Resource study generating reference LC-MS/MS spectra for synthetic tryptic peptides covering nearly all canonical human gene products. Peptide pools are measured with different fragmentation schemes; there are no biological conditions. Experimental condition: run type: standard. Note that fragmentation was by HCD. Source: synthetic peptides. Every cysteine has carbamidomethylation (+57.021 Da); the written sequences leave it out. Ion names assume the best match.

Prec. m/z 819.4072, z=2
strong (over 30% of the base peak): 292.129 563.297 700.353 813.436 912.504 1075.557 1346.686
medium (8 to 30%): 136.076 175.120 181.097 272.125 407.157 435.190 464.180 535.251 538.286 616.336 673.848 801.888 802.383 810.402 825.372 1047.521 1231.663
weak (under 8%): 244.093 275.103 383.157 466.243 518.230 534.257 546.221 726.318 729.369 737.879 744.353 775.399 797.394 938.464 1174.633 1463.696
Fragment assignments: y(1) +R 175.120, y(3) +QY 466.243, y(4) +P 563.297, y(5) +H 700.353, y(6) +L 813.436, y(7) +V 912.504, y(8) +Y 1075.557, y(8)^2 538.286, y(9) +V 1174.633, y(10) +G 1231.663, y(10)^2 616.336, y(11) +D 1346.686, y(11)^2 673.848, y(12)^2 +Q 737.879, b(2) +YQ 292.129, b(3) +D 407.157, b(4) +G 464.180, b(6) +VY 726.318, b(7) +V 825.372, b(8) +L 938.464, b(12) 1463.696, y(12)-NH3^2 729.369, b(2)-NH3 275.103, b(5)-NH3 546.221, prec-H2O^2 810.402, int. QD 244.093, int. DGV 272.125, int. DGVY 435.190, imm. Y 136.076
Best candidate: YQDGVYVLHPQYR - 0.99
PTMs: none | Molecular formula: C76H108N20O21 | Cleavages seen: 11 of 12 | Measured neutral mass: 1636.800 Da